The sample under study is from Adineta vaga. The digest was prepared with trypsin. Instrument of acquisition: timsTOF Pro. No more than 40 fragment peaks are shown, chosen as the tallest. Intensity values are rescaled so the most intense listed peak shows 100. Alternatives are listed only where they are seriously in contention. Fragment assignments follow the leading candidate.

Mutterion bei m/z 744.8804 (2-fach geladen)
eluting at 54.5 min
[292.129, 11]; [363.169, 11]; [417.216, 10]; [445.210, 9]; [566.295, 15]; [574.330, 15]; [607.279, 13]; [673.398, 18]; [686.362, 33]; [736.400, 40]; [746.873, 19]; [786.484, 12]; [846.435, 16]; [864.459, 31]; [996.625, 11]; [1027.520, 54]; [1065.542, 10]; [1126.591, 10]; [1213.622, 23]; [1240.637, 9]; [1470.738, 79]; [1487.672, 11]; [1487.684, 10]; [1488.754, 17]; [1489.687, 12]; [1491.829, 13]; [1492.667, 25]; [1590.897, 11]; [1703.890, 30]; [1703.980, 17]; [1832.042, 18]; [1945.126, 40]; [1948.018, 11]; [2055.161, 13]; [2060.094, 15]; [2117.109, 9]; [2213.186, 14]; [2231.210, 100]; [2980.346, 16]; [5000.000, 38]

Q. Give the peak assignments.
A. 566.295 (y5), 736.400 (y7), 864.459 (y8), 1027.520 (y9), 1126.591 (y10), 1213.622 (y11), 363.169 (b3), 445.210 (b4-NH3), 1488.754 (prec)

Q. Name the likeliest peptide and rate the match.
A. {"QFSVYQGLYNAAK": "almost certain"}
Probably co-isolated: LGLDKPSVNQIELHPWQQK (3+), giving 686.362 (y5), 1065.542 (y8), 1703.890 (y14), 2060.094 (y17), 2117.109 (y18)